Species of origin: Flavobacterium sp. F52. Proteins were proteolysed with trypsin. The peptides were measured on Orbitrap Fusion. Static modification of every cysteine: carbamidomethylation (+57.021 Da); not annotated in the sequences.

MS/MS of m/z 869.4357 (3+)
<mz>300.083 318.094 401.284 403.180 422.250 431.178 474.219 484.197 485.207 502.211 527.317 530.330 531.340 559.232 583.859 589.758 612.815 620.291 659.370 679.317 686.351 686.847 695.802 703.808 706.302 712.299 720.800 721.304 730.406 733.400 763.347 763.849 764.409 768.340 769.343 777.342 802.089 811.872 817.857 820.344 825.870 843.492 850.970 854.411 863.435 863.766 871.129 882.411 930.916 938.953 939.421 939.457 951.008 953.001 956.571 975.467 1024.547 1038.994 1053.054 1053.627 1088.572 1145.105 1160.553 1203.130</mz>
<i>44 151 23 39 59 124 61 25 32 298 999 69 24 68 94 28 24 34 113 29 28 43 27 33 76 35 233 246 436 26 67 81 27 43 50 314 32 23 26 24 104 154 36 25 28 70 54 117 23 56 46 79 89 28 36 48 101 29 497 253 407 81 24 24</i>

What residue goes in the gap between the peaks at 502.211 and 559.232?
A residue mass of 57.021, that of glycine (G), matches the observed gap of 57.021.

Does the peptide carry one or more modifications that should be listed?
No, none to report.

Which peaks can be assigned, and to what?
300.08: b3-H2O, 318.09: b3, 401.28: y3, 403.18: a4, 422.25: y7++, 431.18: b4, 474.22: a5, 484.20: b5-H2O, 502.21: b5, 527.32: y9++, 530.33: y4, 559.23: b6, 583.86: y10++, 589.76: b11++, 659.37: y5, 706.30: b7, 712.30: b13-NH3++, 720.80: b13++, 721.30: b13++ M+1, 730.41: y6, 768.34: b14-H2O++, 777.34: b14++, 802.09: y21+++, 820.34: b8, 825.87: b15++, 843.49: y7, 863.44: p-H2O+++, 863.77: p-NH3+++, 882.41: b16++, 938.95: b17++, 939.46: b17++ M+1, 951.01: y16++, 956.57: y8, 1024.55: y17++, 1038.99: b19++, 1053.05: y18++, 1053.63: y9, 1088.57: y19++, 1145.11: y20++

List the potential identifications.
DSDLAGFNSDRFDIPLLAEELLR (0.99)